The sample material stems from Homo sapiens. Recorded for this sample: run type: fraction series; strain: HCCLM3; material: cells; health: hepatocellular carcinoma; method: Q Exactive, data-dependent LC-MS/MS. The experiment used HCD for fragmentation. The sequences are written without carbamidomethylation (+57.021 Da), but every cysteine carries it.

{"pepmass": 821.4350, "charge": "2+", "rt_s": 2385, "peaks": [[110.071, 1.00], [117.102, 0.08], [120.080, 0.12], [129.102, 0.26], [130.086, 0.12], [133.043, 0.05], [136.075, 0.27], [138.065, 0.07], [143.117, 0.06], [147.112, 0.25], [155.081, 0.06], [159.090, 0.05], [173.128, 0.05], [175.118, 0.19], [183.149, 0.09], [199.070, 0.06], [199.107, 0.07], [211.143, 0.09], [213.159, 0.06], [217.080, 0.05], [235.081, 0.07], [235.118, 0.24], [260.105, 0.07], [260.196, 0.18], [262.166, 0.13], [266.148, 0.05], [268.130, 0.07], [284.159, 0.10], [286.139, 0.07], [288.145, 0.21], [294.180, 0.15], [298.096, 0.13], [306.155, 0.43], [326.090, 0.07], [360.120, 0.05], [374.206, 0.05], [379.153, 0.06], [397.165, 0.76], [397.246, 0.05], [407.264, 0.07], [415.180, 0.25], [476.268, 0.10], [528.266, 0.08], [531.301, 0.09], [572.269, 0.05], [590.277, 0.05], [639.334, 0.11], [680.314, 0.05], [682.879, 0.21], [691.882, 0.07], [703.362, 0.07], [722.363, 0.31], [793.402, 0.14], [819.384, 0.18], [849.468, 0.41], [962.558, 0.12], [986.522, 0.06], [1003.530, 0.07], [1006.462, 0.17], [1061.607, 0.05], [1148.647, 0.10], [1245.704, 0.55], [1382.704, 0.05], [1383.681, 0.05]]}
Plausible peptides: {"VCHPSVLPIYSELK": "99%"}
PTMs: only the fixed ones; Chemical formula: C75H120N18O21S; Monoisotopic mass: 1640.8596 Da; Share of listed intensity explained: 64%; Order not shown by the fragments: V1-C2, P8-I9, S11-E12
Matched peaks:
- 147.112: y1
- 260.196: y2
- 476.268: y4
- 639.334: y5
- 849.468: y7
- 962.558: y8
- 1061.607: y9
- 1148.647: y10
- 1245.704: y11
- 691.882: y12^2+
- 260.105: b2
- 397.165: b3
- 680.314: b6
- 793.402: b7
- 1003.530: b9
- 129.102: y1-H2O
- 130.086: y1-NH3
- 682.879: y12-H2O^2+
- 379.153: b3-H2O
- 183.149: internal LP-CO
- 199.070: internal SE-H2O
- 211.143: internal LP
- 213.159: internal VL
- 217.080: internal SE
- 235.118: internal HP
- 266.148: internal PSV-H2O
- 284.159: internal PSV
- 298.096: internal CH
- 374.206: internal PIY
- 397.246: internal PSVL
- 590.277: internal PIYSE
- 703.362: internal PIYSEL
- 110.071: H immonium
- 133.043: C(cam) immonium
- 136.075: Y immonium